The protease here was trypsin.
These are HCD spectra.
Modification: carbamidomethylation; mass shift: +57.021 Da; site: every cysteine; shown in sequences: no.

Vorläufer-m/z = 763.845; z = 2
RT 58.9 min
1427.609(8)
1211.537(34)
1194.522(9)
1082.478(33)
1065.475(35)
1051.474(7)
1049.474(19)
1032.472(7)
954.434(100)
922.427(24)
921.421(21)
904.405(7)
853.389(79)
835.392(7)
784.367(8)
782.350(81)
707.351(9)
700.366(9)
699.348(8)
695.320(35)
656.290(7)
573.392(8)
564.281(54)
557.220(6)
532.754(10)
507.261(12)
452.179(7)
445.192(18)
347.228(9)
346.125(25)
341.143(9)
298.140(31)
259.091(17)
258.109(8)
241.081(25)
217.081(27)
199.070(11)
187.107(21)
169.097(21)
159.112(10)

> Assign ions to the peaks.
* 159.112 = a2
* 169.097 = b2-H2O
* 187.107 = b2
* 199.070 = int. SE-H2O
* 217.081 = int. SE
* 241.081 = int. EE-H2O
* 258.109 = int. EQ
* 259.091 = int. EE
* 298.140 = b3-H2O
* 346.125 = int. SEE
* 347.228 = y3
* 445.192 = b4
* 507.261 = y4
* 564.281 = y5
* 656.290 = b6-H2O
* 695.320 = y6
* 782.350 = y7
* 853.389 = y8
* 954.434 = y9
* 1065.475 = y10-NH3
* 1211.537 = y11
* 1427.609 = y13

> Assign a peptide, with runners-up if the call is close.
* VSEEQTASMGCSIK - high, 99%

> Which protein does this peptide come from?
Thioredoxin family protein (B9G79_05495, A0A1Z3N6F7, Bdellovibrio bacteriovorus), residues 168 to 181 (other genes whose proteins hold it: 2).

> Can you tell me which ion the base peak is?
The peak at m/z 954.434 belongs to y9, i.e. the last 9 residues (TASMGCSIK), charge 1+.